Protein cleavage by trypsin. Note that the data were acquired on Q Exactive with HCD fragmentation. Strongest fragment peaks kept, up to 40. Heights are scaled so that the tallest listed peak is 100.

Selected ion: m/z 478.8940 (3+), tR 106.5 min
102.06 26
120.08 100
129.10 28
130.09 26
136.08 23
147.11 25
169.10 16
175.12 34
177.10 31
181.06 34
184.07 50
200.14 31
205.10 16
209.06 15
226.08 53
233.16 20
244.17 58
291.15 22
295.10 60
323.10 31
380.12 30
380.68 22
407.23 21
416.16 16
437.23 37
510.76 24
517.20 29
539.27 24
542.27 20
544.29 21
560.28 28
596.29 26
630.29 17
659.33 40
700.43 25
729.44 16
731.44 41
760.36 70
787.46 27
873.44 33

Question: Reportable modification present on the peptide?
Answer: The answer is no.

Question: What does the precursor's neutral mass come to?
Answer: It comes to 1433.660 Da, via (m/z − 1.00728) × 3.

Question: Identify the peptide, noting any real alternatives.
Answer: ENGGGFLTDHYPK
Confidence in the match: 0.99

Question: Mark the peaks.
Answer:
- 120.08: imm. F
- 760.36: y6
- 244.17: y2
- 226.08: b2-H2O
- 437.23: y7++
- 873.44: y7
- 177.10: int. GF-CO
- 517.20: int. TDHY
- 129.10: y1-H2O
- 596.29: y11++
- 130.09: y1-NH3
- 102.06: a1
- 147.11: y1
- 510.76: y8++
- 539.27: y9++
- 136.08: imm. Y
- 380.68: y6++
- 544.29: y4
- 407.23: y3
- 416.16: int. DHY
- 205.10: int. GF

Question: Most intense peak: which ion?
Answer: m/z 120.08 = imm. F; the immonium ion of phenylalanine.

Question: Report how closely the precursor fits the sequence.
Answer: That is an error of +1.8 ppm, since the calculated m/z is 478.8931.

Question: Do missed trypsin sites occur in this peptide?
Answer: None were missed.

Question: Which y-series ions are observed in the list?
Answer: y1, y2, y3, y4, y6, y7, y8, y9 and y11.